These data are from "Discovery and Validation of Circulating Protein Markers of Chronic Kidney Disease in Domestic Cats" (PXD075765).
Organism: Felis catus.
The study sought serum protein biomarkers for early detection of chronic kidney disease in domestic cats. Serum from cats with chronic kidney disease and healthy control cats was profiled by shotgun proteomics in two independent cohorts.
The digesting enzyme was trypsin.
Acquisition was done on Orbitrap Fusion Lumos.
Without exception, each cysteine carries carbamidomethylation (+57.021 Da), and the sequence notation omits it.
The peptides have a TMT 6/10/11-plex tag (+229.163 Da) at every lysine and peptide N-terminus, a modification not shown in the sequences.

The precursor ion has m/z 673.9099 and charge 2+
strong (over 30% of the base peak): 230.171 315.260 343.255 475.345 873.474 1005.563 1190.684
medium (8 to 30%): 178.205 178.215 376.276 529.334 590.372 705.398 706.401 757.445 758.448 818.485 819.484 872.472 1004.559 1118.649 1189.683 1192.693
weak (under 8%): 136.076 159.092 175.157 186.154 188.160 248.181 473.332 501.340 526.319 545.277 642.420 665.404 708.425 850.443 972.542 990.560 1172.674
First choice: IWLDDVK
Chance of being right: 99%
Monoisotopic mass: 1345.8011 Da | Mass error: +3.1 ppm | Share of listed intensity explained: 58% | Bond coverage: 6 of 6 | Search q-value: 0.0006 | Protein: SRCR domain-containing protein (PRSS12, A0ABI7X0T3) | Species: Felis catus | Observed mass: 1345.805 Da | Order not fixed by the main ion series: none
Matched peaks: 159.092 imm(W); 230.171 tag ion; 315.260 a1; 343.255 b1; 376.276 y1; 475.345 y2; 501.340 a2; 529.334 b2; 590.372 y3; 642.420 b3; 705.398 y4; 757.445 b4; 818.485 y5; 872.472 b5; 1004.559 y6